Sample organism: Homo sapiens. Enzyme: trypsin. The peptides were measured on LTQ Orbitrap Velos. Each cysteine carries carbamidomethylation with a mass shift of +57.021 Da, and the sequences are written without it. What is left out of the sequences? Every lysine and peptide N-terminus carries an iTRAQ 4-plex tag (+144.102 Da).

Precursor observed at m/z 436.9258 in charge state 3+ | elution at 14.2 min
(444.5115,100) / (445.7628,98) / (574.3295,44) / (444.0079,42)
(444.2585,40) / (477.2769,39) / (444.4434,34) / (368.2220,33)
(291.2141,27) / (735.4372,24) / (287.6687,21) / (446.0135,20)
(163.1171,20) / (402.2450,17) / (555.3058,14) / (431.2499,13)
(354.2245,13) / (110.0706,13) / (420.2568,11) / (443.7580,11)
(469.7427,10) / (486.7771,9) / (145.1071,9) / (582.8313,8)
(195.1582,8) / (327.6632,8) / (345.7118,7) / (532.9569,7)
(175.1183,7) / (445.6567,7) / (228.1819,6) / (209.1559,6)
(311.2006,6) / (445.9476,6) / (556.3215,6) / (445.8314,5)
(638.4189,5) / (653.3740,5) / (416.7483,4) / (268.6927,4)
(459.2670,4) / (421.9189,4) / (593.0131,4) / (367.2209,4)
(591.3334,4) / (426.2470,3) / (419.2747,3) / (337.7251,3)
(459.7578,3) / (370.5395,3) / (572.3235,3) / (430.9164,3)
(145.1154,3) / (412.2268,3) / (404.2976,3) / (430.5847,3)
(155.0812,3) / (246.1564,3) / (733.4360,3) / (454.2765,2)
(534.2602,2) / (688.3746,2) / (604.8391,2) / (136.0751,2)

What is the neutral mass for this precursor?
1307.756 Da, where the mass equals 3 times (m/z − 1.00728).

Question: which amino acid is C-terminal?
Lysine, written K.

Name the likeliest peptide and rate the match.
KFGNPGEK (0.99)

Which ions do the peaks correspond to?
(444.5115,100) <n/a> / (445.7628,98) <n/a> / (574.3295,44) <y4> / (444.0079,42) <n/a>
(444.2585,40) <n/a> / (477.2769,39) <y3> / (444.4434,34) <n/a> / (368.2220,33) <b4^2>
(291.2141,27) <y1> / (735.4372,24) <b4> / (287.6687,21) <y4^2> / (446.0135,20) <n/a>
(163.1171,20) <n/a> / (402.2450,17) <y2-18> / (555.3058,14) <n/a> / (431.2499,13) <precursor-17^3>
(354.2245,13) <n/a> / (110.0706,13) <n/a> / (420.2568,11) <y2> / (443.7580,11) <n/a>
(469.7427,10) <n/a> / (486.7771,9) <n/a> / (145.1071,9) <tag ion> / (582.8313,8) <n/a>
(195.1582,8) <n/a> / (327.6632,8) <n/a> / (345.7118,7) <n/a> / (532.9569,7) <n/a>
(175.1183,7) <n/a> / (445.6567,7) <n/a> / (228.1819,6) <n/a> / (209.1559,6) <b1^2>
(311.2006,6) <b3^2> / (445.9476,6) <n/a> / (556.3215,6) <y4-18> / (445.8314,5) <n/a>
(638.4189,5) <n/a> / (653.3740,5) <n/a> / (416.7483,4) <b5^2> / (268.6927,4) <n/a>
(459.2670,4) <y3-18> / (421.9189,4) <n/a> / (593.0131,4) <n/a> / (367.2209,4) <n/a>
(591.3334,4) <n/a> / (426.2470,3) <n/a> / (419.2747,3) <n/a> / (337.7251,3) <n/a>
(459.7578,3) <n/a> / (370.5395,3) <n/a> / (572.3235,3) <n/a> / (430.9164,3) <precursor-18^3>
(145.1154,3) <n/a> / (412.2268,3) <n/a> / (404.2976,3) <n/a> / (430.5847,3) <n/a>
(155.0812,3) <n/a> / (246.1564,3) <n/a> / (733.4360,3) <n/a> / (454.2765,2) <n/a>
(534.2602,2) <n/a> / (688.3746,2) <y5> / (604.8391,2) <n/a> / (136.0751,2) <n/a>

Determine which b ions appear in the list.
b1, b3, b4 and b5.